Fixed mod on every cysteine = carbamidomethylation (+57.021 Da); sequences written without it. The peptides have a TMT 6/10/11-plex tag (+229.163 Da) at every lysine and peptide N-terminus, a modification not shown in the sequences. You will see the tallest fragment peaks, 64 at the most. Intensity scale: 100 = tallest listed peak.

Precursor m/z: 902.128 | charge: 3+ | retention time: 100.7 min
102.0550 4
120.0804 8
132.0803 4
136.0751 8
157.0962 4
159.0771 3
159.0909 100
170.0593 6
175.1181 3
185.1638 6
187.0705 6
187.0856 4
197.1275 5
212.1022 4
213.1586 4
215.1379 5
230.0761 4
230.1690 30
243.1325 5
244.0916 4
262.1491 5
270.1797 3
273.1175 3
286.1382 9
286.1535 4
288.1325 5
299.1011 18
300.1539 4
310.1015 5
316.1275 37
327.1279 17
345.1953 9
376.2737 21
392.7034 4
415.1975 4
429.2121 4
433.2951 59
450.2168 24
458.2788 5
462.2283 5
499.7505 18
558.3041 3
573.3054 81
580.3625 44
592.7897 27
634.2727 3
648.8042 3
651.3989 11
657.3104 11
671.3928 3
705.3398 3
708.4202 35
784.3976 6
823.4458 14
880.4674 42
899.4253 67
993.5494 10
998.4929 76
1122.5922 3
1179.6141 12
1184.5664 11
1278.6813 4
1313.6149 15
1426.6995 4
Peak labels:
* 376.2737 = y1
* 433.2951 = y2
* 580.3625 = y3
* 651.3989 = y4
* 708.4202 = y5
* 823.4458 = y6
* 880.4674 = y7
* 993.5494 = y8
* 1122.5922 = y9
* 1179.6141 = y10
* 1278.6813 = y11
* 345.1953 = b1
* 458.2788 = b2
* 573.3054 = b3
* 784.3976 = b5
* 899.4253 = b6
* 998.4929 = b7
* 1184.5664 = b8
* 1313.6149 = b9
* 1426.6995 = b10
* 157.0962 = VG internal
* 159.0771 = GE-CO internal
* 185.1638 = IV-CO internal
* 187.0705 = GE internal
* 212.1022 = PN internal
* 213.1586 = IV internal
* 215.1379 = EI-CO internal
* 230.0761 = ND internal
* 243.1325 = EI internal
* 244.0916 = DGA internal
* 270.1797 = IVG internal
* 286.1382 = VGE internal
* 286.1535 = VW internal
* 288.1325 = WE-CO internal
* 300.1539 = GEL internal
* 316.1275 = WE internal
* 327.1279 = DPN internal
* 415.1975 = VWE internal
* 429.2121 = WEI internal
* 102.0550 = imm. E
* 120.0804 = imm. F
* 159.0909 = imm. W
* 230.1690 = cleaved tag
Call: DLDPNDVWEIVGELGDGAFGK, probability 99%
Modified residues: only the fixed ones
Explained intensity: 83%
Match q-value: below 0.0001
Protein: Serine/threonine-protein kinase 10 (Stk10, O55098)
Protein positions: 29-49
Taxon: Mus musculus
Observed mass: 2703.362 Da

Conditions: Taxonomy: Mus musculus. Experimental condition: material: CD4+ T cell blasts; extract: streptavidin affinity purification; mixed: p110δ-AviTag vs control pull-down, unstimulated vs TCR-stimulated. Protease used: trypsin. The instrument was Q Exactive Plus, and the fragmentation method was HCD.